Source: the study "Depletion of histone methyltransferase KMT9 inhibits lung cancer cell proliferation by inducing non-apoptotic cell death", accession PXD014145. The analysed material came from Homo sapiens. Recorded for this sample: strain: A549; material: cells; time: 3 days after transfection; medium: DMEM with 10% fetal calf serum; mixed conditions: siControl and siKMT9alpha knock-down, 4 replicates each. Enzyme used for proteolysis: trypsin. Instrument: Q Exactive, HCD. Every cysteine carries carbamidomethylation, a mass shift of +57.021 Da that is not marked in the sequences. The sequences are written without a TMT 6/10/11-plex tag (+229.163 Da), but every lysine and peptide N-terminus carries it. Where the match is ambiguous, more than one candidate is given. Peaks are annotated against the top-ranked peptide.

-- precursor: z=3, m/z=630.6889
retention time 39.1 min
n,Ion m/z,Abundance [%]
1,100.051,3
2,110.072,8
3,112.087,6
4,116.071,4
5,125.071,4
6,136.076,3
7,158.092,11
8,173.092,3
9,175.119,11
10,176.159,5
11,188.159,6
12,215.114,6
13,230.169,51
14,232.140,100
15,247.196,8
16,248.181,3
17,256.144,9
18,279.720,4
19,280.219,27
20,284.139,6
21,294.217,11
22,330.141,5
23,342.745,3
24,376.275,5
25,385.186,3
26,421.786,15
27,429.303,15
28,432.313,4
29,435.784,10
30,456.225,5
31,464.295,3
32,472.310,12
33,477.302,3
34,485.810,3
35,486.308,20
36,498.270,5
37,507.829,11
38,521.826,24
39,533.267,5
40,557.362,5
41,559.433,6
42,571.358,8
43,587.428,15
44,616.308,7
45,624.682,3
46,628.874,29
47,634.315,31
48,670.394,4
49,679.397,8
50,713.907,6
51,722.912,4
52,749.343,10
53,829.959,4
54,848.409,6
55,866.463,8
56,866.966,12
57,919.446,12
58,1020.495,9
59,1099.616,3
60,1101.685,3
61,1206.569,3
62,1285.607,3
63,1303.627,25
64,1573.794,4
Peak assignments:
y1	175.12
y2	232.14
y5	533.27
y6	634.32
y7	749.34
y8	848.41
y9	919.45
y10	1020.50
y11	1206.57
y12	1303.63
b1	587.43
b1^2	294.22
b2^2	342.75
b3^2	435.78
b4^2	486.31
b5^2	521.83
b6^2	571.36
b7^2	628.87
b8^2	679.40
b9^2	722.91
b11^2	829.96
y1-17	158.09
y2-17	215.11
y3-17	330.14
y6-18	616.31
y12-18	1285.61
b4-18^2	477.30
b8-18^2	670.39
b9-18^2	713.91
a1	559.43
precursor-18^3	624.68
internal-TA	173.09
internal-PW-28	256.14
internal-PW	284.14
internal-PWT	385.19
internal-PWTA	456.23
Imm-R-17	112.09
whole tag	230.17
Leading candidate: KPWTAVDTSVDGR (0.99)
PTMs: only the fixed ones
Chemical formula: C78[13C]8H138N20[15N]2O25
Error: +1.9 ppm
Explained intensity: 73%
Cleavages seen: 11 of 12
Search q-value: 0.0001
Protein match: Cation-independent mannose-6-phosphate receptor (IGF2R, P11717)
Position in protein: 1104-1116
Neutral mass: 1889.045 Da
Residues the ladder does not order: V10-D11